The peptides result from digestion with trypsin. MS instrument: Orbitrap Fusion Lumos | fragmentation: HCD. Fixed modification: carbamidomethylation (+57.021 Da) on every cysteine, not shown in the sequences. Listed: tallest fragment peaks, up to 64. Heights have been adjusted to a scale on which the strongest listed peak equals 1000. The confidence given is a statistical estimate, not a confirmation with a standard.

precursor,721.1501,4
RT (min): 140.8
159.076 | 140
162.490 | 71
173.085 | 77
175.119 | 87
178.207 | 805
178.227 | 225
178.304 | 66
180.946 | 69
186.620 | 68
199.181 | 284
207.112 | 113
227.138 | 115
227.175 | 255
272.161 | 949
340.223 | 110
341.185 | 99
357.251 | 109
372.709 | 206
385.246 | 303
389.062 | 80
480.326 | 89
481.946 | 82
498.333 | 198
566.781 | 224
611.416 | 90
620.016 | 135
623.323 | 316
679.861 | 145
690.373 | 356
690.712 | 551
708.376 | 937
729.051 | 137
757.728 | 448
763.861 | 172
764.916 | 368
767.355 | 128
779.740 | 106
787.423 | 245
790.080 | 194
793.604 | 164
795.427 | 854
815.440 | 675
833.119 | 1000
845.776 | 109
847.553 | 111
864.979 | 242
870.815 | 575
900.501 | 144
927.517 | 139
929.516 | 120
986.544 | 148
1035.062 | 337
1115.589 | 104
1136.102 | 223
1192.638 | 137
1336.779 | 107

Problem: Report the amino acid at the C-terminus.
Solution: R = arginine.

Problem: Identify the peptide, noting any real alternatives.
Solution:
#1 TGLLLLSDPDKVTIGLLSWDGRGEGLR (prob. 99%)

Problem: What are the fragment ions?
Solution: 833.119 [y23 3+], 272.161 [b3], 708.376 [y13 2+], 795.427 [y22 3+], 815.440 [y15 2+], 870.815 [y24 3+], 690.712 [y19 3+ M+1], 757.728 [y21 3+], 764.916 [y14 2+], 690.373 [y19 3+], 1035.062 [y19 2+], 623.323 [y11 2+], 385.246 [b4], 199.181 [int(LL-CO)], 227.175 [int(LL)], 864.979 [y16 2+], 566.781 [y10 2+], 1136.102 [y21 2+], 372.709 [y7 2+], 498.333 [b5], 986.544 [y18 2+], 679.861 [y12 2+], 159.076 [b2], 927.517 [y26 3+], 1192.638 [y22 2+], 357.251 [a4], 341.185 [int(PDK)], 611.416 [b6], 480.326 [b5-H2O], 175.119 [y1]